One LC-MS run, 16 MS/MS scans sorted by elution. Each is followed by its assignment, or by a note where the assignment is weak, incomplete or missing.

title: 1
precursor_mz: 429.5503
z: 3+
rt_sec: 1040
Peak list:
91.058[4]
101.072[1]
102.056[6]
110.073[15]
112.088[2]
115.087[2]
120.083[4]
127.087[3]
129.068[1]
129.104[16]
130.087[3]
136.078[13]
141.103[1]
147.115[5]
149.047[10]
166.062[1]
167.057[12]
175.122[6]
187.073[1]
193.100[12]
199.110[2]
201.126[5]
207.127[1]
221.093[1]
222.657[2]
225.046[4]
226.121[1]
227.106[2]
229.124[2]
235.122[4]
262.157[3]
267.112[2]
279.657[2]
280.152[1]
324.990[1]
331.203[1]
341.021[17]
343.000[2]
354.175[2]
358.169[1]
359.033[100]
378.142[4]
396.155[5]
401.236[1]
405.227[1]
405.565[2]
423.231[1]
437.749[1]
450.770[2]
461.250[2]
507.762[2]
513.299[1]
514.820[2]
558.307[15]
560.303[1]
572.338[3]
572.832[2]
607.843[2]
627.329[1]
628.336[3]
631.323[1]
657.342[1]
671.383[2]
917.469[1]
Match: GYEEHIPGQTR (55%)
Peak identities: 101.07 Q immonium, 102.06 E immonium, 110.07 H immonium, 112.09 R-NH3 immonium, 136.08 Y immonium, 175.12 y_1, 193.10 a_2, 221.09 b_2, 279.66 y_5²⁺, 378.14 internal EEH-H2O, 396.16 internal EEH, 405.23 internal HIPG, 461.25 y_4, 558.31 y_5, 671.38 y_6

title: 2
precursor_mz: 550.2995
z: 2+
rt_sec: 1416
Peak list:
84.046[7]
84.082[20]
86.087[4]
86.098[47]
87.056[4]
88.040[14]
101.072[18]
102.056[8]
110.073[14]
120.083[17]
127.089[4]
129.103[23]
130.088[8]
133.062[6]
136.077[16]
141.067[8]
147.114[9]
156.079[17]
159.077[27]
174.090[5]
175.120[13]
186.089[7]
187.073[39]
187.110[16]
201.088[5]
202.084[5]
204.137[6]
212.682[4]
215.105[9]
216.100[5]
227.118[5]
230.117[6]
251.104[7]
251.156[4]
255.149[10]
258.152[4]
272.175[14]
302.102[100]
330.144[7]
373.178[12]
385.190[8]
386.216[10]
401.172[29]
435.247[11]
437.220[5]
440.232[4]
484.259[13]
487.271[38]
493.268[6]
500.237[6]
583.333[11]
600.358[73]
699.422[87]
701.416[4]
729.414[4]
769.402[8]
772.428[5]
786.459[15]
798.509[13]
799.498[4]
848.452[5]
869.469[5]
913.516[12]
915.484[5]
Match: DADVVLTNPR (99%)
Calculated monoisotopic mass: 1098.5669 Da
Mass error: +15.9 ppm
Protein match: Procollagen-lysine,2-oxoglutarate 5-dioxygenase 2 (PLOD2, O00469)
Protein positions: 392-401
Peak identities: 86.10 L/I immonium, 87.06 N immonium, 88.04 a_1, 159.08 a_2, 175.12 y_1, 187.07 b_2, 187.11 internal DV-CO, 215.11 internal DV, 216.10 internal TN, 255.15 y_2-NH3, 272.18 y_2, 302.10 b_3, 373.18 a_4, 386.22 y_3, 401.17 b_4, 484.26 y_9-NH3²⁺, 487.27 y_4, 500.24 b_5, 583.33 y_5-NH3, 600.36 y_5, 699.42 y_6, 913.52 y_8

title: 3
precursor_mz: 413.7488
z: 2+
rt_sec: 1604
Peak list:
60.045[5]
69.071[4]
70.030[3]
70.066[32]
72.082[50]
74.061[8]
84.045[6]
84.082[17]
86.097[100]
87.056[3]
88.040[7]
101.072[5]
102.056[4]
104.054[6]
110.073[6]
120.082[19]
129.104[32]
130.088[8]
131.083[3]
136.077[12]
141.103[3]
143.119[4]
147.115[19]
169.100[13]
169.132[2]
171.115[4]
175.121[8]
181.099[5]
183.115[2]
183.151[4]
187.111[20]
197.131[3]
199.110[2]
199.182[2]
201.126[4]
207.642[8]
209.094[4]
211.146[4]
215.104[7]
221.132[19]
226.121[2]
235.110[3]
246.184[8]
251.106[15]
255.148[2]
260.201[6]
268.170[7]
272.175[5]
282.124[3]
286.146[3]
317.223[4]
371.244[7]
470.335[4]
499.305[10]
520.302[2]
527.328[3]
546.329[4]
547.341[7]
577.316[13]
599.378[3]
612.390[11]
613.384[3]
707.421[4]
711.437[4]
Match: DVIQVPR (90%)
Calculated monoisotopic mass: 825.4709 Da
Mass error: +14.7 ppm
Protein match: Fragile X messenger ribonucleoprotein 1 (FMR1, Q06787)
Protein positions: 284-290
Peak identities: 70.07 P immonium, 72.08 V immonium, 84.05 Q-NH3 immonium, 86.10 L/I immonium, 88.04 a_1, 101.07 Q immonium, 175.12 y_1, 187.11 a_2, 197.13 internal VP, 215.10 b_2, 255.15 y_2-NH3, 272.18 y_2, 371.24 y_3, 499.31 y_4, 612.39 y_5

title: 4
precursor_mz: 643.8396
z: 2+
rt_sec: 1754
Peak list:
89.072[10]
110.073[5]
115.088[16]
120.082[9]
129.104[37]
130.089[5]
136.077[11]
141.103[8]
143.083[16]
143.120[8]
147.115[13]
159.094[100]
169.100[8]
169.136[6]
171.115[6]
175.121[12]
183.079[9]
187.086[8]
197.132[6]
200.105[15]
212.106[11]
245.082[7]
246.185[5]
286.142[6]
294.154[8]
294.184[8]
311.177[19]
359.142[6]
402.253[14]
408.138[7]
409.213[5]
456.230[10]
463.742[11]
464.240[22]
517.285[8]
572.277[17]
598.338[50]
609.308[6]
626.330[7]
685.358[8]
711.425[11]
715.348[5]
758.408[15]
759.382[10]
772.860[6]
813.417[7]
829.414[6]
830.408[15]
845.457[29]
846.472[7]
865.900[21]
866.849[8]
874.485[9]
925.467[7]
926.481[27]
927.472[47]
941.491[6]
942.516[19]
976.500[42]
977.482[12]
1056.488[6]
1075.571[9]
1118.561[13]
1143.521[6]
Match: NPVMSLQDQVR (99%)
Calculated monoisotopic mass: 1285.6449 Da
Mass error: +15.4 ppm
Protein match: Heparan sulfate 2-O-sulfotransferase 1 (HS2ST1, Q7LGA3)
Protein positions: 113-123
Peak identities: 175.12 y_1, 212.11 b_2, 311.18 b_3, 402.25 y_3, 517.29 y_4, 845.46 y_7, 976.50 y_8, 1075.57 y_9

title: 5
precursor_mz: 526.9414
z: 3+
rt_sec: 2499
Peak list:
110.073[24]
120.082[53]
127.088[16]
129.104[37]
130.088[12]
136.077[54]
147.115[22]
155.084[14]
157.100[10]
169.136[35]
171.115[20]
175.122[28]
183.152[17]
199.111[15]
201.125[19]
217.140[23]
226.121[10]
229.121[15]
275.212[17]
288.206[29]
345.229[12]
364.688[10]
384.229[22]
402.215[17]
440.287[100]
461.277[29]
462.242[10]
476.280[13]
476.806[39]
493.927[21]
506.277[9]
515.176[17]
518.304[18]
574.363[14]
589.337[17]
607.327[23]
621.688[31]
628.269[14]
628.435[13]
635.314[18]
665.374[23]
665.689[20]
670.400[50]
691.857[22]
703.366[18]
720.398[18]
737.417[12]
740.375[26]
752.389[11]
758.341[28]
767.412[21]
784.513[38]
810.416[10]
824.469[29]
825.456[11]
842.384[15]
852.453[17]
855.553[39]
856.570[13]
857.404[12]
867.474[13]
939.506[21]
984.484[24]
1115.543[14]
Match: C(+57.02)PQEIVDYIADKK (95%)
Calculated monoisotopic mass: 1577.7759 Da
Mass error: +16.7 ppm
Protein match: Acyl carrier protein, mitochondrial (NDUFAB1, O14561)
Protein positions: 140-152
Peak identities: 129.10 y_1-H2O, 130.09 y_1-NH3, 136.08 Y immonium, 147.12 y_1, 275.21 y_2, 461.28 y_4, 574.36 y_5, 628.27 b_5, 720.40 y_6-NH3, 737.42 y_6, 842.38 b_7, 852.45 y_7

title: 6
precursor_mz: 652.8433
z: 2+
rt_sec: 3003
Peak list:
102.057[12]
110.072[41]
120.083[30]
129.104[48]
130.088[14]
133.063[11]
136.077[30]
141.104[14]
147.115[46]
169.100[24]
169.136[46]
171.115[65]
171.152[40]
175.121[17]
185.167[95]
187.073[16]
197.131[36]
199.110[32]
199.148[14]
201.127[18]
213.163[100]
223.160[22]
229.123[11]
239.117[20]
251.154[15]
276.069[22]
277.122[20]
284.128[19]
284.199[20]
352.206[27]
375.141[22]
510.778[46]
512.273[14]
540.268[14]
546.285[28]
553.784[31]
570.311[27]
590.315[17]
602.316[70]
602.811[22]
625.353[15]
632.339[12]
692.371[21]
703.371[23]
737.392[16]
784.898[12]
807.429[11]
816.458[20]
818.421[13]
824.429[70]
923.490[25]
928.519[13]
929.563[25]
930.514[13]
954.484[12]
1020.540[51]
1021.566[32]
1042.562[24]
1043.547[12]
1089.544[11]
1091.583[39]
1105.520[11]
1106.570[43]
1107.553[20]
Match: TPPMGTVM(+15.99)DVLK (40%) / TPPM(+15.99)GTVMDVLK (15%)
Peak identities for the first candidate: 129.10 y_1-H2O, 130.09 y_1-NH3, 147.12 y_1, 171.12 a_2, 199.11 b_2, 553.78 y_10²⁺, 602.32 y_11²⁺, 703.37 y_6-NH3, 1089.54 y_10-NH3, 1106.57 y_10

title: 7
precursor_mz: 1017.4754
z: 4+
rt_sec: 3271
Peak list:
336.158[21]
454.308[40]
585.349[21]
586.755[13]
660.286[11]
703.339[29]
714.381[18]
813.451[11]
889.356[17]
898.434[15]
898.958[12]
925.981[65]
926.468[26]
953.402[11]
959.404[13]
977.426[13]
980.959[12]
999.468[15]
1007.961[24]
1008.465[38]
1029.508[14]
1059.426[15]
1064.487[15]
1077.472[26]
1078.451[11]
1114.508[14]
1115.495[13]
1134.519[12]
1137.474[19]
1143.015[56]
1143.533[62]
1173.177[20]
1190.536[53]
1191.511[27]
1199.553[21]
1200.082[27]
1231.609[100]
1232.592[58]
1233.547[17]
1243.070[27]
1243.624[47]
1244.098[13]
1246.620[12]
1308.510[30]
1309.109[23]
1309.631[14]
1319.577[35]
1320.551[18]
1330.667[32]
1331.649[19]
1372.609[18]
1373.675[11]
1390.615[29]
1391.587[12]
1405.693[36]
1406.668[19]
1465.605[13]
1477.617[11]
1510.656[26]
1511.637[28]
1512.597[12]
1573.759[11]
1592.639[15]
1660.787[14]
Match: TYASQGGTNEQWQMSLGTSEDHQHFTC(+57.02)TIWRPQGK (90%)
Calculated monoisotopic mass: 4065.8122 Da
Mass error: +14.8 ppm
Protein match: Myeloid-derived growth factor (MYDGF, Q969H8)
Protein positions: 66-100
Peak identities: 336.16 b_3, 585.35 y_5, 898.43 y_14²⁺, 977.43 y_24³⁺, 1114.51 y_18²⁺, 1134.52 y_19-NH3²⁺, 1137.47 b_11, 1143.02 y_19²⁺, 1190.54 y_20-H2O²⁺, 1199.55 y_20²⁺, 1243.07 y_21²⁺, 1246.62 y_10, 1372.61 y_23²⁺

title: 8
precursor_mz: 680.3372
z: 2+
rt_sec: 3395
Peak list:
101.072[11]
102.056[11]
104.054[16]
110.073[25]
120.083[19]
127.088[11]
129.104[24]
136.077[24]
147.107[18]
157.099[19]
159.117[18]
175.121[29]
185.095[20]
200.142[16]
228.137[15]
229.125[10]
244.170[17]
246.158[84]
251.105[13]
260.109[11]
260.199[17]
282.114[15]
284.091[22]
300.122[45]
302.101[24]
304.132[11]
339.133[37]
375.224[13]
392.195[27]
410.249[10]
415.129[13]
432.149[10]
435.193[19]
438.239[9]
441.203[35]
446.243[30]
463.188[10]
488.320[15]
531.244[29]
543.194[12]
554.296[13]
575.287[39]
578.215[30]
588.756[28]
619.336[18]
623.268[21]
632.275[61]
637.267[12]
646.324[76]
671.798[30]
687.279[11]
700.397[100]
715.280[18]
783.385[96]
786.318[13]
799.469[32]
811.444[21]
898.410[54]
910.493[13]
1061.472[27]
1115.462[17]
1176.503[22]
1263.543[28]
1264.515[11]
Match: EGDMQVPDLDIK (90%)
Calculated monoisotopic mass: 1358.6388 Da
Mass error: +15.5 ppm
Protein match: Neuroblast differentiation-associated protein AHNAK (AHNAK, Q09666)
Protein positions: 3899-3910
Peak identities: 101.07 Q immonium, 102.06 a_1, 104.05 M immonium, 129.10 y_1-H2O, 260.20 y_2, 284.09 b_3-H2O, 302.10 b_3, 375.22 y_3, 415.13 b_4-H2O, 488.32 y_4, 543.19 b_5-H2O, 700.40 y_6, 799.47 y_7, 910.49 y_8-NH3

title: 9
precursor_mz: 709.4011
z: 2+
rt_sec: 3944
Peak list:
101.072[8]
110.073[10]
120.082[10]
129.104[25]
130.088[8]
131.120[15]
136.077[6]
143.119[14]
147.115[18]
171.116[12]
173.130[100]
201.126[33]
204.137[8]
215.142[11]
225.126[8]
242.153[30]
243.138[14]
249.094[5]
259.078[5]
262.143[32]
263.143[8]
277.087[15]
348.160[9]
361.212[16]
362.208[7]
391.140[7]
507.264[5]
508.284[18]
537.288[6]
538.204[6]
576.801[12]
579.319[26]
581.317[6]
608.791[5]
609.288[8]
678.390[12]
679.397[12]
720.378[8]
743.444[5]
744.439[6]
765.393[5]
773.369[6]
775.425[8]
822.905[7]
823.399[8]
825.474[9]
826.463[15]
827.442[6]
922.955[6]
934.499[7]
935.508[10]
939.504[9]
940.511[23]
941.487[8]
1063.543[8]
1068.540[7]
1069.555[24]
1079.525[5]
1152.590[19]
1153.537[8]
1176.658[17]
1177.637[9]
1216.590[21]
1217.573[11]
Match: LQLETINVTMAGK (90%)
Calculated monoisotopic mass: 1416.7647 Da
Mass error: +16.2 ppm
Protein match: ATP-dependent DNA helicase Q1 (RECQL, P46063)
Protein positions: 95-107
Peak identities: 101.07 Q immonium, 129.10 y_1-H2O, 130.09 y_1-NH3, 147.12 y_1, 204.14 y_2, 225.13 b_2-NH3, 242.15 b_2, 507.26 y_5, 720.38 y_7, 934.50 y_9, 1063.54 y_10, 1176.66 y_11

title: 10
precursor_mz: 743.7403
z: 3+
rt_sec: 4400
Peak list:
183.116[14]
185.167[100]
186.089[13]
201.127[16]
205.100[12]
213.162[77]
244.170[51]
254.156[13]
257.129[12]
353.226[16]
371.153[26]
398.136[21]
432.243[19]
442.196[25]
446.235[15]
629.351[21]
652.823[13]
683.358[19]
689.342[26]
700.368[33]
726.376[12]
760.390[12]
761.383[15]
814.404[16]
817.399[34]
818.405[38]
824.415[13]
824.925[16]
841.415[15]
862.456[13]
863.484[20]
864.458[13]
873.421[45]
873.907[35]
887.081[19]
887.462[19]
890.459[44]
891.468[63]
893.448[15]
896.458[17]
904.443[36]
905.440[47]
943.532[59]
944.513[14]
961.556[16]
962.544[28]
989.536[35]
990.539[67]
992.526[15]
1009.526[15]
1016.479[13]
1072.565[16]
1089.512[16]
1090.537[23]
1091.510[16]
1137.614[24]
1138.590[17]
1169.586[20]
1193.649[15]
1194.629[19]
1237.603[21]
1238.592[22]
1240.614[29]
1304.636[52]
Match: LVQQLYTTLC(+57.02)IEQHQLNK (50%)
Peak identities: 185.17 a_2, 213.16 b_2, 683.36 y_11-H2O²⁺, 824.42 y_13²⁺, 864.46 b_14²⁺, 896.46 y_7, 992.53 y_8-NH3, 1009.53 y_8, 1169.59 y_9

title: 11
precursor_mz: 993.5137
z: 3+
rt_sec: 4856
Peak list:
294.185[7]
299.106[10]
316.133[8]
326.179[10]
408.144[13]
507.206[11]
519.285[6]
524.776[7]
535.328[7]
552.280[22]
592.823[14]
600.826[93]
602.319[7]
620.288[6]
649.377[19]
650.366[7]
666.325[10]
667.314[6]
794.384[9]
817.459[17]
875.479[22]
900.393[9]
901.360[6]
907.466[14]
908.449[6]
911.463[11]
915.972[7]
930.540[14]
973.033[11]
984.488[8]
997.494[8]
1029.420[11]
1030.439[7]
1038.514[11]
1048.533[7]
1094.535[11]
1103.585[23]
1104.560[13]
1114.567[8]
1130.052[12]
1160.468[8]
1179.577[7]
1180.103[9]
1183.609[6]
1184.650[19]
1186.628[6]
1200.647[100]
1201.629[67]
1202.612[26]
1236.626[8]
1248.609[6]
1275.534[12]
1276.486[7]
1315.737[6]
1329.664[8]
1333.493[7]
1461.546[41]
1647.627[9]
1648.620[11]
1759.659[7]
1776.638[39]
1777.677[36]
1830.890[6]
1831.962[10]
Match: EDYVLVAGHYPVWSIAEHGPTHC(+57.02)LVK as its M+1 isotope (90%)
Calculated monoisotopic mass: 2976.4592 Da
Protein match: Tartrate-resistant acid phosphatase type 5 (ACP5, P13686)
Protein positions: 197-222
Peak identities: 408.14 b_3, 507.21 b_4, 519.29 y_4, 524.78 y_9²⁺, 620.29 b_5, 907.47 y_16-NH3²⁺, 911.46 y_8, 915.97 y_16²⁺, 984.49 b_9, 997.49 y_17²⁺, 1048.53 y_9, 1094.54 y_19²⁺, 1130.05 y_20²⁺, 1179.58 y_21²⁺, 1248.61 y_11, 1830.89 y_16

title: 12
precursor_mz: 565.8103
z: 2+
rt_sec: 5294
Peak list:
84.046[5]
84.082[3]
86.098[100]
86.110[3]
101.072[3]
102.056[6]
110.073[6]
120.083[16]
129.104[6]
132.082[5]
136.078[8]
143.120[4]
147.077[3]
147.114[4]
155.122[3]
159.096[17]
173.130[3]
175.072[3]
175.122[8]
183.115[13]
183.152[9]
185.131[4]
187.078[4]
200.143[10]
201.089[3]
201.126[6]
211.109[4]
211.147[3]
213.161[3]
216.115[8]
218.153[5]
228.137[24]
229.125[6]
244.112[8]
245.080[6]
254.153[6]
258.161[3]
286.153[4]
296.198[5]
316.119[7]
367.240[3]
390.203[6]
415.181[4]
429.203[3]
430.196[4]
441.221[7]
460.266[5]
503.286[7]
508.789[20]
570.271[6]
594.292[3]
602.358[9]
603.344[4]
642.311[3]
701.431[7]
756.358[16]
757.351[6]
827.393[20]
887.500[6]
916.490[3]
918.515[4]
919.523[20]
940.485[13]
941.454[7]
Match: GWWVVIGDAK (95%)
Calculated monoisotopic mass: 1129.5920 Da
Mass error: +12.4 ppm
Protein match: U5 small nuclear ribonucleoprotein 200 kDa helicase (SNRNP200, O75643)
Protein positions: 2063-2072
Peak identities: 84.08 K-NH3 immonium, 86.10 L/I immonium, 129.10 y_1-H2O, 147.11 y_1, 159.10 W immonium, 200.14 y_2-H2O, 201.13 y_2-NH3, 216.12 a_2, 218.15 y_2, 244.11 b_2, 390.20 y_4, 430.20 b_3, 503.29 y_5, 602.36 y_6, 701.43 y_7, 887.50 y_8

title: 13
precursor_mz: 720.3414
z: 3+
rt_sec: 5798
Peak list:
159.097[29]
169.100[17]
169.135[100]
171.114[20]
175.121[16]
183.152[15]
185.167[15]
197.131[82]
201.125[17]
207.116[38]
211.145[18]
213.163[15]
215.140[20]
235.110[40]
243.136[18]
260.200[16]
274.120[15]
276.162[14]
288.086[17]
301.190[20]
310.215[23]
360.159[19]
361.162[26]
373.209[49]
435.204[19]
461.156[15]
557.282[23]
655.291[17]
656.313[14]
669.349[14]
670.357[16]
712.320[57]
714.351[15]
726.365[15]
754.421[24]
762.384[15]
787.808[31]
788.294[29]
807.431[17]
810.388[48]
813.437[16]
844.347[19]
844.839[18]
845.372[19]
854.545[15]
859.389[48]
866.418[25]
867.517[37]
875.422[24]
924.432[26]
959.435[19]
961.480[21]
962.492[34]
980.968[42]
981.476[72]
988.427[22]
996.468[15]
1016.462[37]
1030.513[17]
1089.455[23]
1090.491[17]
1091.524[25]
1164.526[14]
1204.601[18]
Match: APVTMDSFFFGC(+57.02)ELSGHTR (75%)
Peak identities: 169.10 b_2, 175.12 y_1, 207.12 y_3²⁺, 276.16 y_2, 557.28 y_5, 670.36 y_6, 959.44 y_8, 996.47 b_9, 1016.46 y_9

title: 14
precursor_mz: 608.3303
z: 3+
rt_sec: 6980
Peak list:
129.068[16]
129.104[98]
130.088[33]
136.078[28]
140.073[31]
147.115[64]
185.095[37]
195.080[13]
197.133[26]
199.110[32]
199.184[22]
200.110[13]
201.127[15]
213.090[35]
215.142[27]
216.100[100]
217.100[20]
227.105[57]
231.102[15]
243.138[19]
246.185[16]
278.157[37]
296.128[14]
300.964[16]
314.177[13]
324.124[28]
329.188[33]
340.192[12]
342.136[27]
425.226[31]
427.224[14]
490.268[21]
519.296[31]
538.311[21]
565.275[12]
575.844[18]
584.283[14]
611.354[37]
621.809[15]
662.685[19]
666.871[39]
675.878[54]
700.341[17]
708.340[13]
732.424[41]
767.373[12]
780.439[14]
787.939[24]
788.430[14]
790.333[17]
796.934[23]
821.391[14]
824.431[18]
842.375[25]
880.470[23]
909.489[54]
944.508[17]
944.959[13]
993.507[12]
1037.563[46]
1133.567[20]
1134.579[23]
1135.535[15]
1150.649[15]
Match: ETEIEALKEELLFMK (99%)
Calculated monoisotopic mass: 1821.9434 Da
Mass error: +14.1 ppm
Protein match: Keratin, type I cytoskeletal 18 (KRT18, P05783)
Protein positions: 200-214
Peak identities: 129.10 y_1-H2O, 130.09 y_1-NH3, 147.12 y_1, 213.09 b_2-H2O, 231.10 b_2, 278.16 y_2, 314.18 internal IEA, 342.14 b_3-H2O, 425.23 y_3, 519.30 y_8²⁺, 538.31 y_4, 575.84 y_9²⁺, 611.35 y_10²⁺, 666.87 y_11-H2O²⁺, 675.88 y_11²⁺, 732.42 y_12²⁺, 780.44 y_6, 787.94 y_13-H2O²⁺, 788.43 y_13-NH3²⁺, 796.93 y_13²⁺, 909.49 y_7, 1037.56 y_8, 1150.65 y_9

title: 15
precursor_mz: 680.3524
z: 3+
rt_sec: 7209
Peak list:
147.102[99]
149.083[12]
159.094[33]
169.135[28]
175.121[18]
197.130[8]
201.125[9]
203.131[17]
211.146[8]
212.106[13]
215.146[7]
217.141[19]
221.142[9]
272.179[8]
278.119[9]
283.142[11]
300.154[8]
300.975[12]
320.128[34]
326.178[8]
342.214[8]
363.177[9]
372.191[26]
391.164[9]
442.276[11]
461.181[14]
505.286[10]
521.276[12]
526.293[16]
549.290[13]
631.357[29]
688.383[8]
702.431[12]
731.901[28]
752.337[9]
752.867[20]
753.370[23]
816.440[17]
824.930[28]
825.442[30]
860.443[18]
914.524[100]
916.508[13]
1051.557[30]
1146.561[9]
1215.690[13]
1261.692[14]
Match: GDFAWSNPLHPDIFPGLR (99%)
Calculated monoisotopic mass: 2038.0061 Da
Mass error: +14.3 ppm
Protein match: Sphingosine-1-phosphate lyase 1 (SGPL1, O95470)
Protein positions: 165-182
Peak identities: 159.09 W immonium, 175.12 y_1, 211.15 internal PL, 320.13 b_3, 391.16 b_4, 442.28 y_4, 526.29 y_9²⁺, 631.36 y_11²⁺, 688.38 y_12²⁺, 702.43 y_6, 731.90 y_13²⁺, 824.93 y_14²⁺, 860.44 y_15²⁺, 914.52 y_8, 1051.56 y_9, 1261.69 y_11

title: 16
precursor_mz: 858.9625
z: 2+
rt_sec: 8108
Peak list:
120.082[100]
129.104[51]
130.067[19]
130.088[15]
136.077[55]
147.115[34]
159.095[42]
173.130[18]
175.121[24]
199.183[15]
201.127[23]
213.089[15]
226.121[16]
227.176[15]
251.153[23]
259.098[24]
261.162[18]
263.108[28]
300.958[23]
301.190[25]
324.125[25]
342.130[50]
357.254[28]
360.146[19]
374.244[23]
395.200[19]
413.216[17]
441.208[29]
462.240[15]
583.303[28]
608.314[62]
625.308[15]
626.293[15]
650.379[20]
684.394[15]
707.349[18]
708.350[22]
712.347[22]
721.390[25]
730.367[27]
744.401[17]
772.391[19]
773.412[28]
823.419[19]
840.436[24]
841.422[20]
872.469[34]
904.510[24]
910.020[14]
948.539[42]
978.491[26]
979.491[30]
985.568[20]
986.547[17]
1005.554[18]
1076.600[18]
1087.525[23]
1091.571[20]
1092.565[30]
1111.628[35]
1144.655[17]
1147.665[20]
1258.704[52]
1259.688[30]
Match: EETVFYGLQYILNK (99%)
Calculated monoisotopic mass: 1715.8770 Da
Mass error: +19.4 ppm
Protein match: Nicotinamide phosphoribosyltransferase (NAMPT, P43490)
Protein positions: 55-68
Peak identities: 120.08 F immonium, 129.10 y_1-H2O, 130.09 y_1-NH3, 136.08 Y immonium, 147.12 y_1, 259.10 b_2, 261.16 y_2, 342.13 b_3-H2O, 360.15 b_3, 374.24 y_3, 441.21 b_4-H2O, 462.24 internal YGLQ, 650.38 y_5, 721.39 y_12-NH3²⁺, 948.54 y_8, 1111.63 y_9, 1258.70 y_10

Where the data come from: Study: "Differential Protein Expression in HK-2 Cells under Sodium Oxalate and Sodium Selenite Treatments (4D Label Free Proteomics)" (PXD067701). This one is from Homo sapiens. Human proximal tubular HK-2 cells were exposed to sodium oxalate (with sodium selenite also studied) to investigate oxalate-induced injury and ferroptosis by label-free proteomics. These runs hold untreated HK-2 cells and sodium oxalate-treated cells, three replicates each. Experimental condition: strain: HK-2; material: cells; treatment: sodium oxalate. Proteins were digested with trypsin. These are HCD spectra acquired on Q Exactive.